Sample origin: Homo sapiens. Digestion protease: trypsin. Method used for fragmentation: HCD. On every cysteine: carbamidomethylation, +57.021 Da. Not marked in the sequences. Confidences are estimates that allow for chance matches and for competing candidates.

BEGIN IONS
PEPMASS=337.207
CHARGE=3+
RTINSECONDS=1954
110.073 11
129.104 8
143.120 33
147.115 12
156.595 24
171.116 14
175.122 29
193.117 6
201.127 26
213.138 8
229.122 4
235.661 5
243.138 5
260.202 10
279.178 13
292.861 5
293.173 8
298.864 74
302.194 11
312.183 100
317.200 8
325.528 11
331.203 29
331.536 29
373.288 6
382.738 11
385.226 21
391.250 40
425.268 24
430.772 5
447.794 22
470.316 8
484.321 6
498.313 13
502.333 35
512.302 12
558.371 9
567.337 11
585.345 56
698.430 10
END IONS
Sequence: (+43.01)-KGRLSLHR - highly likely
Matched intensity: 58%
Cleavages seen: 6 of 7
Organism: Homo sapiens
Order taken from the database: K1-G2
Ion assignments: 110.073 imm(H), 156.595 y2²⁺, 175.122 y1, 193.117 b3²⁺, 201.127 LS internal, 213.138 y3²⁺, 312.183 y2, 331.203 p-H2O³⁺, 331.536 p-NH3³⁺, 382.738 y6-NH3²⁺, 391.250 y6²⁺, 425.268 y3, 470.316 RLSL internal, 498.313 b4, 512.302 y4, 567.337 b5-H2O, 585.345 b5, 698.430 b6